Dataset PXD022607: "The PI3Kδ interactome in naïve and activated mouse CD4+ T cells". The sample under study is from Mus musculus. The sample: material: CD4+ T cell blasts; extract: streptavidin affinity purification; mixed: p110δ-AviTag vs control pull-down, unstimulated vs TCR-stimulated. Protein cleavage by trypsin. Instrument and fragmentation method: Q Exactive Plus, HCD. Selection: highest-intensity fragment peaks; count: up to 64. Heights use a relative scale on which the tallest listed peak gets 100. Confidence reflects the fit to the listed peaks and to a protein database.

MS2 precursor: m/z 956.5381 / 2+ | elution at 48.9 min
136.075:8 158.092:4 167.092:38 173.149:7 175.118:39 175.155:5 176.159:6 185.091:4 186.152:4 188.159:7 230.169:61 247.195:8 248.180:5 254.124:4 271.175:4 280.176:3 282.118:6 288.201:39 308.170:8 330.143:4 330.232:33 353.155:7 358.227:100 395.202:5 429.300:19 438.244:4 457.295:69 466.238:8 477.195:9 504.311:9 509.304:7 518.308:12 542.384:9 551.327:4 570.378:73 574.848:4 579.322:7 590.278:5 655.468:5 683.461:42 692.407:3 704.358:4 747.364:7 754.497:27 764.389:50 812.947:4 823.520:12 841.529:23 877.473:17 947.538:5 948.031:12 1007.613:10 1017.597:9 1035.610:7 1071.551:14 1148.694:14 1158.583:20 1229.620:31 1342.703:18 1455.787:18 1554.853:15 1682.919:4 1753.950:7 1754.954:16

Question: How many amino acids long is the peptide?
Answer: It contains 14 residues.

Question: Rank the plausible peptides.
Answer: [TMT6plex]-QVLIASH[Carbamidomethyl]LPSYELR
Reliability: 0.90
Other possibilities: none

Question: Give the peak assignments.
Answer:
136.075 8 Imm-Y
158.092 4 y1-NH3
167.092 38 unassigned
173.149 7 unassigned
175.118 39 y1
175.155 5 unassigned
176.159 6 unassigned
185.091 4 internal-PS
186.152 4 unassigned
188.159 7 unassigned
230.169 61 tag ion
247.195 8 unassigned
248.180 5 unassigned
254.124 4 internal-SH[Carbamidomethyl]-CO
271.175 4 y2-NH3
280.176 3 internal-H[Carbamidomethyl]L-CO
282.118 6 internal-SH[Carbamidomethyl]
288.201 39 y2
308.170 8 internal-H[Carbamidomethyl]L
330.143 4 unassigned
330.232 33 a1
353.155 7 internal-ASH[Carbamidomethyl]
358.227 100 b1
395.202 5 internal-SH[Carbamidomethyl]L
429.300 19 a2
438.244 4 unassigned
457.295 69 b2
466.238 8 internal-IASH[Carbamidomethyl]
477.195 9 internal-PSYE
504.311 9 unassigned
509.304 7 b7-H2O 2+
518.308 12 b7 2+
542.384 9 a3
551.327 4 unassigned
570.378 73 b3
574.848 4 b8 2+
579.322 7 unassigned
590.278 5 internal-PSYEL
655.468 5 a4
683.461 42 b4
692.407 3 unassigned
704.358 4 unassigned
747.364 7 y6-NH3
754.497 27 b5
764.389 50 y6
812.947 4 b12 2+
823.520 12 b6-H2O
841.529 23 b6
877.473 17 y7
947.538 5 prec-H2O 2+
948.031 12 prec-NH3 2+
1007.613 10 a7
1017.597 9 b7-H2O
1035.610 7 b7
1071.551 14 y8
1148.694 14 b8
1158.583 20 y9
1229.620 31 y10
1342.703 18 y11
1455.787 18 y12
1554.853 15 y13
1682.919 4 unassigned
1753.950 7 unassigned
1754.954 16 unassigned